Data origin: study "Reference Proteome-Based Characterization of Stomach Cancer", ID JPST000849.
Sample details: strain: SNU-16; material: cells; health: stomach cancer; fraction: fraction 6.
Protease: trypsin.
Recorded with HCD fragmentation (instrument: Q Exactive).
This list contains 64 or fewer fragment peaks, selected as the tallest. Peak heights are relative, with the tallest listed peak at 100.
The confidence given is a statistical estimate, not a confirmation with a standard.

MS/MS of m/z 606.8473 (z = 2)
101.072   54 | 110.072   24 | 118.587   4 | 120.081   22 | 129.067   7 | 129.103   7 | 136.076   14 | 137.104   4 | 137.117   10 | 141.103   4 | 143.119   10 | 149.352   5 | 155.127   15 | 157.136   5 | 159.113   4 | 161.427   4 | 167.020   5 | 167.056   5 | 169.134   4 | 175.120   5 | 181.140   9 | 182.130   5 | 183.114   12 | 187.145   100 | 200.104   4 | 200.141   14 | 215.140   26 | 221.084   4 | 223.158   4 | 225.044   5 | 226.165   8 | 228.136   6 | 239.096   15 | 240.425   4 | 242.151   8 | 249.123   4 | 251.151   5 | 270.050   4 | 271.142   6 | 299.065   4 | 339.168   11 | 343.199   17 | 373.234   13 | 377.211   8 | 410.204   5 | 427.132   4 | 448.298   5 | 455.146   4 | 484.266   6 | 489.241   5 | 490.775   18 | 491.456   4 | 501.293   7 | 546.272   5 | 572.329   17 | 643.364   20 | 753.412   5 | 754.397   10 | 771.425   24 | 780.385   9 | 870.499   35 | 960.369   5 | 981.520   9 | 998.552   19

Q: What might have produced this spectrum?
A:
* TLQVQAAQFAK(+8) - almost certain

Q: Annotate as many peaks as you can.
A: [(187.15, "a2"), (101.07, "imm Q"), (870.50, "y8"), (215.14, "b2"), (771.43, "y7"), (120.08, "imm F"), (643.36, "y6"), (998.55, "y9"), (343.20, "b3"), (572.33, "y5"), (155.13, "y1"), (200.14, "int(QV-CO)"), (373.23, "y3"), (754.40, "y7-NH3"), (137.12, "y1-H2O"), (981.52, "y9-NH3"), (226.17, "y2"), (242.15, "int(LQ)"), (501.29, "y4"), (484.27, "y4-NH3"), (271.14, "int(QAA)"), (228.14, "int(QV)"), (200.10, "int(QA)")]